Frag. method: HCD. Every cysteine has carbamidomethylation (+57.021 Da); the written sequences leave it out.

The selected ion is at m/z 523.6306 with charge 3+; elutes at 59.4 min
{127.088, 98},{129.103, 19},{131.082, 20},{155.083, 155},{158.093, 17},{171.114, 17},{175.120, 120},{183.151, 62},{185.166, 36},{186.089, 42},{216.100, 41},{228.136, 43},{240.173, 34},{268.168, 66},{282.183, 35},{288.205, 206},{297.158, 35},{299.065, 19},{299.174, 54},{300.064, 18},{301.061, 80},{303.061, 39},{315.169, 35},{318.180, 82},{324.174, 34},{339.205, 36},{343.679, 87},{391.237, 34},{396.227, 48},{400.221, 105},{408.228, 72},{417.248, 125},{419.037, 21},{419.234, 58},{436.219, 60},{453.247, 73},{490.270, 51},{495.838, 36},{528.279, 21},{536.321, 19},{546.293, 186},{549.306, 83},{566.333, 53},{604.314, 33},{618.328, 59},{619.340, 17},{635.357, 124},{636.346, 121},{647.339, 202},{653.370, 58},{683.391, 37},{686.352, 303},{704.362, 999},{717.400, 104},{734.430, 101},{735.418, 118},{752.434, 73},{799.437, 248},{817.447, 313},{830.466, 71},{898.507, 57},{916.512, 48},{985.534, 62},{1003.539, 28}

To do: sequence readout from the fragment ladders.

The uncharged mass of the precursor at m/z 523.6306 (3+) is 1567.870 Da.

Starting from water plus a proton (19.018), the y series reads from the C-terminus:
y1 175.120: +156.102 = R
y2 288.205: +113.085 = L/I
y3 417.248: +129.043 = E
y4 546.293: +129.045 = E
y5 647.339: +101.046 = T
y6 704.362: +57.023 = G
y7 817.447: +113.085 = L/I
y8 916.512: +99.065 = V
End of the y ladder to MH+: 652.37 = an open gap

b series, reading in from the N-terminus, initial value a proton (1.007):
b2 155.083: +154.076 = a gap (could be G + P, in either order)
b3 268.168: +113.085 = L/I
b4 339.205: +71.037 = A
b5 453.247: +114.042 = N
b6 566.333: +113.086 = L/I
b7 653.370: +87.037 = S
b8 752.434: +99.064 = V

These steps get as far as {154.076}LANLSVLGTEELR, leaving the gaps open. L stands for leucine or isoleucine, which have the same mass.

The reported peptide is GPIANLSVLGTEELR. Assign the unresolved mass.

The gap of 154.076 is GP, calculated 154.074.
The whole peptide comes to 1567.857 Da, against 1567.870 measured.

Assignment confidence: 0.99
Annotated peaks: 175.120 -> y(1), 288.205 -> y(2), 417.248 -> y(3), 546.293 -> y(4), 647.339 -> y(5), 324.174 -> y(5) 2+, 704.362 -> y(6), 817.447 -> y(7), 916.512 -> y(8), 155.083 -> b(2), 268.168 -> b(3), 339.205 -> b(4), 453.247 -> b(5), 566.333 -> b(6), 653.370 -> b(7), 752.434 -> b(8), 158.093 -> y(1)-NH3, 400.221 -> y(3)-NH3, 528.279 -> y(4)-H2O, 315.169 -> y(5)-H2O 2+, 686.352 -> y(6)-H2O, 343.679 -> y(6)-H2O 2+, 799.437 -> y(7)-H2O, 898.507 -> y(8)-H2O, 985.534 -> y(9)-H2O, 436.219 -> b(5)-NH3, 549.306 -> b(6)-NH3, 635.357 -> b(7)-H2O, 636.346 -> b(7)-NH3, 734.430 -> b(8)-H2O, 127.088 -> a(2), 240.173 -> a(3), 171.114 -> internal LG, 186.089 -> internal AN, 228.136 -> internal NL, 282.183 -> internal PIA, 299.174 -> internal IAN, 396.227 -> internal PIAN